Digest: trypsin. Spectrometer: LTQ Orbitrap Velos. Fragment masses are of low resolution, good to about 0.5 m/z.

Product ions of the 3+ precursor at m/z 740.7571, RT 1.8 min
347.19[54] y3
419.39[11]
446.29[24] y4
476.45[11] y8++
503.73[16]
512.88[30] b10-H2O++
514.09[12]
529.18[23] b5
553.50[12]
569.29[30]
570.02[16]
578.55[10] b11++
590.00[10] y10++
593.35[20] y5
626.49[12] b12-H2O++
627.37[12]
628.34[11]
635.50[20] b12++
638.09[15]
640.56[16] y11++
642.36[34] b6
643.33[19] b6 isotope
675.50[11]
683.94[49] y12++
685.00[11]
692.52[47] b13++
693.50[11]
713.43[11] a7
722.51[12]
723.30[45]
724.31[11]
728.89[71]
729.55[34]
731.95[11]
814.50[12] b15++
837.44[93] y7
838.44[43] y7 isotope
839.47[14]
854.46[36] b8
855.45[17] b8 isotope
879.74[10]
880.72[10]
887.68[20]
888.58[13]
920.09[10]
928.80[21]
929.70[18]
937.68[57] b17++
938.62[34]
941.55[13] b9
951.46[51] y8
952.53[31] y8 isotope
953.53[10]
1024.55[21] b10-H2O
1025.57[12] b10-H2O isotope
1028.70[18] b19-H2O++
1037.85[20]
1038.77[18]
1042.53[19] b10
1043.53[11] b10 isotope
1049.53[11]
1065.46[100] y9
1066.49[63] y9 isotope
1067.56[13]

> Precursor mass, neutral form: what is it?
Neutral mass: 2219.249 Da; formula: (m/z − 1.00728) × 3.

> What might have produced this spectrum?
1. KDTIALVISTLNNPFFVSLK (confident)

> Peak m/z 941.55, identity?
The peak at m/z 941.55 comes from b9, that is, the first 9 residues (KDTIALVIS), charge 1+.

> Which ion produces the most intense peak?
The ion at m/z 1065.46 is y9, corresponding to the last 9 residues (NNPFFVSLK), charge 1+.